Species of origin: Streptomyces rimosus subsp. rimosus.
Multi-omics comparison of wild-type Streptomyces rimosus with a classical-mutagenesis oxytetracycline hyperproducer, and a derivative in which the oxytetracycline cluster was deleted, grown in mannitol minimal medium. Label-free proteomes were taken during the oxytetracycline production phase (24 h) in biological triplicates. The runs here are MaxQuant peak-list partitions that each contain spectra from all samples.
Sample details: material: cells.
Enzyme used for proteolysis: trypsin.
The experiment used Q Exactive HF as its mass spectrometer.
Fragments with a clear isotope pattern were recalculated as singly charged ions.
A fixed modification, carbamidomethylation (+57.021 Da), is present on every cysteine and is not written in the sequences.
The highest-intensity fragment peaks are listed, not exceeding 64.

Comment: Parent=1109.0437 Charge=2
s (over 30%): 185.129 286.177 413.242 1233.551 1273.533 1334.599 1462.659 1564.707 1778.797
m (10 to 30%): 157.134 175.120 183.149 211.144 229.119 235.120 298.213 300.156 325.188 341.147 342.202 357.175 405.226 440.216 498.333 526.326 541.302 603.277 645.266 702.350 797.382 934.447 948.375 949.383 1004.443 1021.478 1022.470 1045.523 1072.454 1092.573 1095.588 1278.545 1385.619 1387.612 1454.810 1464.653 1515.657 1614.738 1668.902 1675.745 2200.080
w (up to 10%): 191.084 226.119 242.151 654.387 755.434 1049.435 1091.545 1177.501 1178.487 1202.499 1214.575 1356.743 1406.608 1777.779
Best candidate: ALLDLQTGATPDSHGWMHPLG [confident, 99%]
Mods: none
Molecular formula: C98H149N27O30S
Theoretical neutral mass: 2216.0684 Da
Matched intensity: 40%
Bonds covered: 12 of 20
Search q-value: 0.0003
Protein's organism: Streptomyces rimosus
Residues whose order the peaks leave open: A1-L2, G8-A9, P11-D12, G15-H18, P19-G21
Ion assignments:
* 286.177 = y3
* 797.382 = y7
* 934.447 = y8
* 1021.478 = y9
* 1233.551 = y11
* 1334.599 = y12
* 1462.659 = y14
* 185.129 = b2
* 298.213 = b3
* 413.242 = b4
* 526.326 = b5
* 654.387 = b6
* 755.434 = b7
* 405.226 = y4-H2O
* 702.350 = b14-NH3²⁺
* 157.134 = a2
* 498.333 = a5
* 342.202 = LLD internal